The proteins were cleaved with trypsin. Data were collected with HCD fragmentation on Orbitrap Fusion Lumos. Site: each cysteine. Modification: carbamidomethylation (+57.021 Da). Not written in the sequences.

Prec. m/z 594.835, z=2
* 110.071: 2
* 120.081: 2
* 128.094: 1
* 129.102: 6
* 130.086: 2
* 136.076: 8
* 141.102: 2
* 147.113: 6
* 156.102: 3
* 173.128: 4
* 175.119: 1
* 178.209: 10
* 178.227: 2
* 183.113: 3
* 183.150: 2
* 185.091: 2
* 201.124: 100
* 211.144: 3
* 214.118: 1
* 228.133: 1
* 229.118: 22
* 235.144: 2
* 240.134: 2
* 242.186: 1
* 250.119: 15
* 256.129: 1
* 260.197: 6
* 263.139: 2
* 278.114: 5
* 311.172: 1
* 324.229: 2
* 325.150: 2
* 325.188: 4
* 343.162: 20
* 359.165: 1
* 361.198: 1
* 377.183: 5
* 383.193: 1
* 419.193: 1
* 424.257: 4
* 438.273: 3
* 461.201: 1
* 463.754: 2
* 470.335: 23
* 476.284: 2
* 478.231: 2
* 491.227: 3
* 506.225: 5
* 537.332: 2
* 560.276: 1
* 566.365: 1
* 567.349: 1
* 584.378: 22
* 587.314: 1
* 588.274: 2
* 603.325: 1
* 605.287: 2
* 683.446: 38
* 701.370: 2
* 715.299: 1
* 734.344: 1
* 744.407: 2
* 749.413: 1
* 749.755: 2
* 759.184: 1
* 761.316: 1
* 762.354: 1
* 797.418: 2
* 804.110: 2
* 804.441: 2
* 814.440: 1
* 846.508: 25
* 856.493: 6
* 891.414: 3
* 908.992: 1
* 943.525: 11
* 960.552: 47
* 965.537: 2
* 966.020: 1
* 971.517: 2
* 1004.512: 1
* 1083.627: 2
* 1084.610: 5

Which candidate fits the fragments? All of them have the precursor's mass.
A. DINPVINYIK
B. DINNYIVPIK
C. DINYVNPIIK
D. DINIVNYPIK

Choice C, DINYVNPIIK. Matches (b and y ions) = 6 for A, 6 for B, 10 for C and 6 for D.

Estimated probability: 0.99
What each peak is:
- 129.102: y1-18
- 130.086: y1-17
- 136.076: imm Y
- 147.113: y1
- 183.150: internal-PI-28
- 201.124: a2
- 211.144: internal-PI
- 214.118: internal-VN
- 228.133: internal-IN
- 229.118: b2
- 235.144: internal-YV-28
- 242.186: y2-18
- 250.119: internal-NY-28
- 260.197: y2
- 263.139: internal-YV
- 278.114: internal-NY
- 311.172: internal-VNP
- 324.229: internal-PII
- 325.150: b3-18
- 325.188: internal-NPI
- 343.162: b3
- 377.183: internal-NYV
- 424.257: internal-VNPI
- 438.273: internal-NPII
- 470.335: y4
- 478.231: a4
- 491.227: internal-NYVN
- 506.225: b4
- 567.349: y5-17
- 584.378: y5
- 683.446: y6
- 846.508: y7
- 943.525: y8-17
- 960.552: y8